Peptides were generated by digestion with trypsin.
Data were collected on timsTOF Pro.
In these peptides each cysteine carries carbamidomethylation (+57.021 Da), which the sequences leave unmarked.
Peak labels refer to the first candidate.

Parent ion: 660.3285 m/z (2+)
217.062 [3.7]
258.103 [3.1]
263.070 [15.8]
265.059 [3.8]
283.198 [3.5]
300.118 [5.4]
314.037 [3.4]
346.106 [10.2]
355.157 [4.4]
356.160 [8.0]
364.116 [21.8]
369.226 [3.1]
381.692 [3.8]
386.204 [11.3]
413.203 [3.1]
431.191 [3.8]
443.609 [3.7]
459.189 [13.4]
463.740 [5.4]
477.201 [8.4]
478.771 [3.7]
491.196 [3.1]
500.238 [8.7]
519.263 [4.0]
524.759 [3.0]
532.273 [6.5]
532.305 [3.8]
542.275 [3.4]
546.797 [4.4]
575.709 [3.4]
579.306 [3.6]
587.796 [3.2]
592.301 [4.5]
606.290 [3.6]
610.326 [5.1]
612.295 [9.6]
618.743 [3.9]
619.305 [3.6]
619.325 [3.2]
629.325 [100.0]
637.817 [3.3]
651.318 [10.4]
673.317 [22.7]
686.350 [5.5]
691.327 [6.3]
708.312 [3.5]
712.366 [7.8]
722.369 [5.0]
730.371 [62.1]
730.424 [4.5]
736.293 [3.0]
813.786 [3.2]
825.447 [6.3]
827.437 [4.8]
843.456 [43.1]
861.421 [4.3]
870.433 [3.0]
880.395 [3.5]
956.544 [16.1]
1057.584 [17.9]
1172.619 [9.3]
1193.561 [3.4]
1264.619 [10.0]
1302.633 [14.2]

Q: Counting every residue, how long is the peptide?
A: A total of 11 residues.

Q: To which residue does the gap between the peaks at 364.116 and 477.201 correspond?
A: The two peaks differ by 113.085; this matches leucine or isoleucine (L/I), residue mass 113.084.

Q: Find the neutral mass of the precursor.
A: It is 1318.642 Da, since (m/z − 1.00728) × 2 gives that value.

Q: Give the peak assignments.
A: [(263.070, "b2"), (300.118, "b3-CH4SO"), (346.106, "b3-H2O"), (364.116, "b3"), (386.204, "y3-H2O"), (413.203, "b4-CH4SO"), (459.189, "b4-H2O"), (477.201, "b4"), (478.771, "y8^2+"), (532.273, "y4"), (612.295, "y5-NH3"), (629.325, "y5"), (651.318, "p-H2O^2+"), (673.317, "b6-H2O"), (691.327, "b6"), (712.366, "y6-H2O"), (730.371, "y6"), (825.447, "y7-H2O"), (843.456, "y7"), (956.544, "y8"), (1057.584, "y9"), (1172.619, "y10")]

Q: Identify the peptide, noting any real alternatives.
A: M[+15.9949]DTLLTPQEQK
Match confidence: almost certain, 99%

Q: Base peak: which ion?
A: The peak at m/z 629.325 belongs to y5, i.e. the last 5 residues (PQEQK), charge 1+.

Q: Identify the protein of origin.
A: Apolipoprotein B-100 isoform X1 (apobb.1, A0A1S3M8X5, Salmo salar), residues 1874 to 1884; number of other genes with the same peptide: 1.

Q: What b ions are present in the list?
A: b2, b3, b4 and b6.